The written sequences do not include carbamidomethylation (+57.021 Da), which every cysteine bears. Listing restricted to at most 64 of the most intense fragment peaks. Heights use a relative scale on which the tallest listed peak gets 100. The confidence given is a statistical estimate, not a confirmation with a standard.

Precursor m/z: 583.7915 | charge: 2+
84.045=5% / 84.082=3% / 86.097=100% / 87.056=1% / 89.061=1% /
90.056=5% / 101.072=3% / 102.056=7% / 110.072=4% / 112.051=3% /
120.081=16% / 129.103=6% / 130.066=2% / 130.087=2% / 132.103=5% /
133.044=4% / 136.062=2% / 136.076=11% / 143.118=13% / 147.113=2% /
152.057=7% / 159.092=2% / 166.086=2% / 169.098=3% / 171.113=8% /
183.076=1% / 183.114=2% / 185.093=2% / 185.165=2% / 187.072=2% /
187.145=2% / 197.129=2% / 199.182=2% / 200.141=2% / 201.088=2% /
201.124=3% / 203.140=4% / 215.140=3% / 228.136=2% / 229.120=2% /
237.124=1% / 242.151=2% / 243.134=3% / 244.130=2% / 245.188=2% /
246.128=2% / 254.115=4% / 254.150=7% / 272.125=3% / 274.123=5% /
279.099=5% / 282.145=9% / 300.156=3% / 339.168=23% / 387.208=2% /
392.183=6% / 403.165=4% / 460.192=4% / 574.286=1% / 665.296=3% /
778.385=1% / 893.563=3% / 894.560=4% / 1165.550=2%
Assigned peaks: y1 +A = 90.056; y2 +L = 203.140; b2 +YD = 279.099; b3 +L = 392.183; b5 +LC = 665.296; b6 +L = 778.385; y3-H2O = 242.151; int. LEG-H2O = 282.145; int. LEG = 300.156; int. LLC = 387.208; int. CLE = 403.165; E-H2O immonium = 84.045; L/I immonium = 86.097; E immonium = 102.056; C(cam) immonium = 133.044; Y immonium = 136.076
Ranking:
  YDLLCLEGLA (prob. 80%)

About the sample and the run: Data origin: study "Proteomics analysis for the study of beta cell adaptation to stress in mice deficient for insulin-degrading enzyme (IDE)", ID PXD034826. The sample originates from Mus musculus. Conditions of this sample: strain: NOD; material: pancreatic islets. Peptides were generated by digestion with trypsin. The mass spectrometer was timsTOF. Peaks come from MaxQuant's processed lists, in which most multiply charged fragments are given as 1+.